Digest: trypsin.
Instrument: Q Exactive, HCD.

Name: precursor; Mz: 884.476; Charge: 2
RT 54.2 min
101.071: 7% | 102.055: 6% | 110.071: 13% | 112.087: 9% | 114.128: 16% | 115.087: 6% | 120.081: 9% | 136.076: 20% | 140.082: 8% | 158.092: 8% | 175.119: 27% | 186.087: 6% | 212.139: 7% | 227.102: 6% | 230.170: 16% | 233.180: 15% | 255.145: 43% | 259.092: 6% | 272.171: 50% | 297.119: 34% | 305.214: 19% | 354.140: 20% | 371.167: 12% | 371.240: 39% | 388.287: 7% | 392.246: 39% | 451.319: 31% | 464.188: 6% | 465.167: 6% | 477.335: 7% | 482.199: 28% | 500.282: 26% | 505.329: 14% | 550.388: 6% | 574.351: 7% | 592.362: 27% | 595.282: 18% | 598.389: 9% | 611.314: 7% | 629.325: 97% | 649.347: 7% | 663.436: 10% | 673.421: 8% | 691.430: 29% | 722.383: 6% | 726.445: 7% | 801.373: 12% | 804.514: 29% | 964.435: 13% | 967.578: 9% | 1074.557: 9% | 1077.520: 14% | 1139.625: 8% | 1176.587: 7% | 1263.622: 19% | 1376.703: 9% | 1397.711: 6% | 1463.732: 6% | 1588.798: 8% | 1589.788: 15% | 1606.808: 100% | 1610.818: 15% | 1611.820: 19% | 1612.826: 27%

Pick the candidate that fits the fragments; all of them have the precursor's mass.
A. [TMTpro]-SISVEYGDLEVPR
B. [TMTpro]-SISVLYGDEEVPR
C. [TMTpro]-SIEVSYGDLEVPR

Which one? B, [TMTpro]-SISVLYGDEEVPR.

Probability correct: 0.99
Matched peaks: 629.325 is y5, 272.171 is y2, 255.145 is y2-NH3, 371.240 is y3, 392.246 is b1, 691.430 is b4, 804.514 is b5, 592.362 is b3, 175.119 is y1, 500.282 is y4, 136.076 is Y immonium, 1263.622 is y11, 305.214 is whole tag, 1077.520 is y9, 505.329 is b2, 964.435 is y8, 801.373 is y7, 663.436 is a4, 1376.703 is y12, 967.578 is b6, 112.087 is R-NH3 immonium, 158.092 is y1-NH3, 673.421 is b4-H2O, 1139.625 is b8, 1176.587 is y10, 574.351 is b3-H2O, 477.335 is a2, 611.314 is y5-H2O, 259.092 is internal-EE, 102.055 is E immonium, 1397.711 is b10